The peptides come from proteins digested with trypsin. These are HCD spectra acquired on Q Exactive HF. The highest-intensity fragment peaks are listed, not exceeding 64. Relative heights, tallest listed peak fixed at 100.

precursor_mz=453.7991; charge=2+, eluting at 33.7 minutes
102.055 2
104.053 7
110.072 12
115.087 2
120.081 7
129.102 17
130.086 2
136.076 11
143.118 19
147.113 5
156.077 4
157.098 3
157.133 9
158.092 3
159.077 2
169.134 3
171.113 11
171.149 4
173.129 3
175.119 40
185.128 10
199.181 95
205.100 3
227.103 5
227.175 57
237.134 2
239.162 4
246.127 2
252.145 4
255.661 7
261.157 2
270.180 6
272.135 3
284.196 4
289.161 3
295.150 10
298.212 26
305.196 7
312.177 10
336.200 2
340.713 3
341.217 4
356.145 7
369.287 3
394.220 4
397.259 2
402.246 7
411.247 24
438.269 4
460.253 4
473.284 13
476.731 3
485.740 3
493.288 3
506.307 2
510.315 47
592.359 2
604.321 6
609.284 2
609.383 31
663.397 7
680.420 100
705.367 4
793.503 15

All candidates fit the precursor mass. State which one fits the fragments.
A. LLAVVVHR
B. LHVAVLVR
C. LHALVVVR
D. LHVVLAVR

A
Matches (b and y ions) = 13 for A, 3 for B, 3 for C and 3 for D.

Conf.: firm, 99%
Labelled peaks: imm H 110.072, int. AV-CO 143.118, int. LA-CO 157.133, y1-NH3 158.092, int. AV 171.113, y1 175.119, int. LA 185.128, a2 199.181, b2 227.175, int. VH 237.134, y4^2 255.661, int. AVV 270.180, int. LAV 284.196, y2-NH3 295.150, b3 298.212, y5^2 305.196, y2 312.177, int. VVH 336.200, y6^2 340.713, y3-NH3 394.220, y7^2 397.259, y3 411.247, y4-NH3 493.288, y4 510.315, y5-NH3 592.359, y5 609.383, y6-NH3 663.397, y6 680.420, y7 793.503